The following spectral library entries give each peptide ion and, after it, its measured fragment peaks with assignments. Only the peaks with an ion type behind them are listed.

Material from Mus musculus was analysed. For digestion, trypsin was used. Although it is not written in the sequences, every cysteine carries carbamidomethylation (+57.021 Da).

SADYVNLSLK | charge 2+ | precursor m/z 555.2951
129.102 47 y1-H2O
130.087 13 y1-NH3
131.081 100 a2
136.076 50 Imm-Y
141.066 3 b2-H2O
147.113 22 y1
159.077 54 b2
173.128 7 internal LS-CO
183.113 3 internal LS-H2O
200.139 7 internal NL-CO
201.123 11 internal LS
214.118 6 internal VN
228.134 8 internal NL
235.145 5 internal YV-CO
251.103 22 internal DY-CO
260.196 8 y2
263.140 3 internal YV
274.103 36 b3
279.098 10 internal DY
297.155 7 internal NLS-H2O
315.168 3 internal NLS
327.203 3 internal VNL
347.229 21 y3
377.183 6 internal YVN
378.166 6 internal DYV
409.173 6 a4
410.237 6 y7-NH3^2
437.165 3 b4
460.314 11 y4
492.210 6 internal DYVN
557.329 3 y5-NH3
574.356 32 y5
656.397 3 y6-NH3
673.426 40 y6
836.489 27 y7
933.504 4 y8-H2O
951.514 48 y8
1022.552 5 y9
Match probability: 0.99

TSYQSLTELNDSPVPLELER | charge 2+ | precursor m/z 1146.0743
101.071 5 Imm-Q
136.076 25 Imm-Y
171.077 2 b2-H2O
175.119 21 y1
189.087 5 b2
197.129 3 internal PV
198.087 4 internal QS-H2O
201.124 2 internal SL
216.099 4 internal QS
251.102 4 internal SY
292.130 23 internal YQ
304.162 8 y2
329.182 4 internal QSL
334.140 12 b3-H2O
352.152 2 b3
361.152 5 internal SYQ-H2O
379.160 9 internal SYQ
417.245 13 y3
480.211 7 b4
546.292 9 y4
549.228 6 b5-H2O
567.242 7 b5
662.316 7 b6-H2O
680.320 3 b6
739.401 6 y6-NH3
756.425 100 y6
763.364 5 b7-H2O
855.496 3 y7
892.408 7 b8-H2O
952.548 41 y8
961.495 2 y17-H2O^2
1005.488 4 b9-H2O
1023.503 3 b9
1039.579 54 y9
1154.605 20 y10
1251.626 4 y11-NH3
1268.648 43 y11
1381.734 40 y12
1510.781 23 y13
1593.818 3 y14-H2O
1611.822 39 y14
1724.901 9 y15
1811.940 14 y16
Match probability: 0.99

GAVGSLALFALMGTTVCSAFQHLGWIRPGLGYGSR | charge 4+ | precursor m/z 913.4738
104.053 5 Imm-M
120.081 34 Imm-F
129.066 7 b2
136.075 16 Imm-Y
157.133 8 internal LA-CO
171.114 7 internal AV
173.128 9 internal SL-CO
175.119 12 y1
183.113 8 internal SL-H2O
185.127 18 internal LA
201.123 5 internal SL
219.112 17 internal FA
228.134 8 b3
233.163 6 internal LF-CO
261.159 6 internal LF
332.196 36 internal ALF
354.176 6 b5-H2O
372.189 5 b5
403.231 12 internal ALFA
467.262 9 b6-H2O
538.300 18 y10^2
556.306 8 b7
651.384 6 b8-H2O
659.857 15 y12^2
721.362 8 y19^3
784.924 22 y14^2
806.412 10 y8
840.751 20 y23^3
848.956 16 y15^2
884.443 17 y24^3
922.135 10 y25^3
922.484 34 y16^2
958.007 18 y17^2
993.022 7 y18-NH3^2
1001.515 38 y18^2
1073.033 6 y19-NH3^2
1081.541 100 y19^2
1131.080 23 y20^2
1181.602 34 y21^2
1232.124 30 y22^2
1251.609 9 y23-H2O^2
1252.130 12 y23-NH3^2
1260.629 100 y23^2
1317.655 13 y24-NH3^2
1326.151 68 y24^2
1382.700 24 y25^2
1418.212 23 y26^2
1491.749 8 y27^2
Match probability: 0.99